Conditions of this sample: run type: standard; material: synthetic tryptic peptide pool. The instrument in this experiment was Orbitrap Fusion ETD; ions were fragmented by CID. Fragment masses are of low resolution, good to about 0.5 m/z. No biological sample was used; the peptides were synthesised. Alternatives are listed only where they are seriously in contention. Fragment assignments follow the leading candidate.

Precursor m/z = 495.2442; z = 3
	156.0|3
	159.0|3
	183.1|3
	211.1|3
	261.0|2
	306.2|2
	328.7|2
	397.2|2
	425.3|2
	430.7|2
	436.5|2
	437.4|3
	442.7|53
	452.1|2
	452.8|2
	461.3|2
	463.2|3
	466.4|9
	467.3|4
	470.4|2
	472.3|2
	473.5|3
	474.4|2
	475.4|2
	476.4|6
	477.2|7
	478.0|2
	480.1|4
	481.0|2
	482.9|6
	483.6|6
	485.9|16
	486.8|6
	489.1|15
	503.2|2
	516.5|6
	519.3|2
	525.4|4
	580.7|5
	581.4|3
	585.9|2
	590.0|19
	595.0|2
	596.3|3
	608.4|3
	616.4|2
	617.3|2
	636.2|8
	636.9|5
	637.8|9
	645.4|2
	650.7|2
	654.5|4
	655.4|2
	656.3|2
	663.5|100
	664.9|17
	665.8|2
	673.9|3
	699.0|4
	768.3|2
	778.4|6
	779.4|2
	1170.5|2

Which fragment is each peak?
- y10^2+, 663.5
- y10^3+, 442.7
- y9^2+, 590.0
- b11^2+, 664.9
- y11^3+, 466.4
- y8^2+, 525.4
- y11^2+, 699.0
- b2, 159.0
- b10^2+, 608.4
- y1, 156.0
- y6^2+, 397.2

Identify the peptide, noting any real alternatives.
SAFEQQHHHLLH
Chance of being right: 99%

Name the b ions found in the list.
b2, b10 and b11.

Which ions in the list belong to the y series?
y1, y6, y8, y9, y10 and y11.